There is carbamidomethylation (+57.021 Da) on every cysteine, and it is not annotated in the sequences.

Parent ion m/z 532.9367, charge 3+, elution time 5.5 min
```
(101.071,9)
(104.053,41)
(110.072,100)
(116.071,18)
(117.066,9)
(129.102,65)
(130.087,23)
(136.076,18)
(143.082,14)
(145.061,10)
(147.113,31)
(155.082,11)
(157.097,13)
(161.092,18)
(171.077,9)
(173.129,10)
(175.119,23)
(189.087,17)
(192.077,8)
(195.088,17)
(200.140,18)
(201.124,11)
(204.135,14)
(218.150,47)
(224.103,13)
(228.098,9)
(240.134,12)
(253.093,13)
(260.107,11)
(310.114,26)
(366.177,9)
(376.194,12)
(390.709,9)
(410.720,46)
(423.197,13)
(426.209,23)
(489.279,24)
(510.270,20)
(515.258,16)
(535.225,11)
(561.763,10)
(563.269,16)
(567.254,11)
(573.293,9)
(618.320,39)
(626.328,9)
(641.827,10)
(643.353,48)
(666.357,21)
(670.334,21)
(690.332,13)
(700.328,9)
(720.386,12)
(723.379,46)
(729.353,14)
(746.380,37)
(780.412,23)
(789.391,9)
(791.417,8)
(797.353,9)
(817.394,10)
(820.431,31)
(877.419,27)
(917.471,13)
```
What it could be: {"GSLGHDIHHPRGDAK": 0.99}
Modified residues: none
Error: -2.1 ppm
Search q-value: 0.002
Measured neutral mass: 1595.788 Da
Termini: one end was not made by the enzyme
Matched peaks: {"y1": 147.113, "y2": 218.150, "y6": 643.353, "y7": 780.412, "y7++": 390.709, "y8": 917.471, "y10++": 573.293, "y11++": 641.827, "y12++": 670.334, "b2": 145.061, "b6": 567.254, "b8": 817.394, "b13++": 690.332, "y1-H2O": 129.102, "y1-NH3": 130.087, "y2-H2O": 200.140, "y2-NH3": 201.124, "y6-NH3": 626.328, "b3-H2O": 240.134, "a2": 117.066, "int(GHD)": 310.114, "int(HDI)": 366.177, "int(LGHD)": 423.197, "int(PRGD)": 426.209, "immonium H": 110.072}

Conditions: Enzyme used for proteolysis: trypsin. The measurements used Q Exactive as the mass spectrometer and HCD for fragmentation.